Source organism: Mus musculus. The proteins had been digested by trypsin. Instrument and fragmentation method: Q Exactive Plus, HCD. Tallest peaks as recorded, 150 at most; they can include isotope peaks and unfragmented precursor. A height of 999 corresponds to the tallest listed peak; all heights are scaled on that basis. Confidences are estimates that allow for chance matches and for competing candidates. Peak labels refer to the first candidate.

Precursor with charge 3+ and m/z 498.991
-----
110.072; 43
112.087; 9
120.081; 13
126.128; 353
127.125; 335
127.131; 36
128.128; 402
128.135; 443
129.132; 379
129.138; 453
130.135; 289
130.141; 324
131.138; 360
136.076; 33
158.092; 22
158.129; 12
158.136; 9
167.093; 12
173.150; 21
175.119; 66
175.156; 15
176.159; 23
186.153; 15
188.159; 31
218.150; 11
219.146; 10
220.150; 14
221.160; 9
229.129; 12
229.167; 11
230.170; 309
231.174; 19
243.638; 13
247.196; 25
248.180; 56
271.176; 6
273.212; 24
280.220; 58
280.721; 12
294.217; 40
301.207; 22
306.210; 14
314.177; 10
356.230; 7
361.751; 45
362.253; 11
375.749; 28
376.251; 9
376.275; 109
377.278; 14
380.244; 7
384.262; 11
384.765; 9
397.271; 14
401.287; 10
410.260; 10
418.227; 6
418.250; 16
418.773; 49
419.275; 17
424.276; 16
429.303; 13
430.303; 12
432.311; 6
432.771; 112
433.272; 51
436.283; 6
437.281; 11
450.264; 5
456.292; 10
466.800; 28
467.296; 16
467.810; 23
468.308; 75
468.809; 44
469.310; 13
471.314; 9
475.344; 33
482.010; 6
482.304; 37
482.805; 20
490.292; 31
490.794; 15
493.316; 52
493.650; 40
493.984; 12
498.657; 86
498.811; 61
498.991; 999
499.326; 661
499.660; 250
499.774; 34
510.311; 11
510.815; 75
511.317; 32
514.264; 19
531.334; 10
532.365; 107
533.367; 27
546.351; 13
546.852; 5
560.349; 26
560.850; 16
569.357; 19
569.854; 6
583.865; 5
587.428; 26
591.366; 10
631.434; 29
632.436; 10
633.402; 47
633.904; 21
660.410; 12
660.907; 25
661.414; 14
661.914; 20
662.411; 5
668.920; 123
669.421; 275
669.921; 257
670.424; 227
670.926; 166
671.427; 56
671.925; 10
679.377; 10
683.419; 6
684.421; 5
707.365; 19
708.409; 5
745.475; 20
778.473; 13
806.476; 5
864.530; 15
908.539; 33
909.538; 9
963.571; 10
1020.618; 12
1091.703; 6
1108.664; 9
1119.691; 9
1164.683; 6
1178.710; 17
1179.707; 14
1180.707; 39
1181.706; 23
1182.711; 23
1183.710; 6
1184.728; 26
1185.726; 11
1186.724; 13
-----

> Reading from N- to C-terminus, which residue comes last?
The residue is lysine (K).

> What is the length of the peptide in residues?
Its length is 7 residues.

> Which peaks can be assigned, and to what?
{"376.275": "y1 +K[TMT6plex]", "475.344": "y2 +V", "532.365": "y3 +G", "631.434": "y4 +V", "745.475": "y5 +N", "908.539": "y6 +Y", "587.428": "b1 +[TMT6plex]-K[TMT6plex]", "294.217": "b1²⁺", "375.749": "b2²⁺ +Y", "864.530": "b3 +N", "432.771": "b3²⁺", "482.304": "b4²⁺ +V", "1020.618": "b5 +G", "510.815": "b5²⁺", "1119.691": "b6 +V", "560.349": "b6²⁺", "1091.703": "a6", "493.316": "p-NH3³⁺", "498.991": "p³⁺", "136.076": "immonium Y", "230.170": "whole tag", "126.128": "reporter", "127.125": "reporter", "127.131": "reporter", "128.128": "reporter", "128.135": "reporter", "129.132": "reporter", "129.138": "reporter", "130.135": "reporter", "130.141": "reporter", "131.138": "reporter", "231.174": "whole tag M+1", "376.251": "b2²⁺ M+1", "377.278": "y1 M+1", "433.272": "b3²⁺ M+1", "482.805": "b4²⁺ M+1", "493.650": "p-NH3³⁺ M+1", "493.984": "p-NH3³⁺ M+2", "499.326": "p³⁺ M+1", "499.660": "p³⁺ M+2", "511.317": "b5²⁺ M+1", "533.367": "y3 M+1", "560.850": "b6²⁺ M+1", "632.436": "y4 M+1", "909.538": "y6 M+1"}

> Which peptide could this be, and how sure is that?
[TMT6plex]-K[TMT6plex]YNVGVK[TMT6plex] (99%)

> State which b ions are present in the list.
b1, b2, b3, b4, b5 and b6.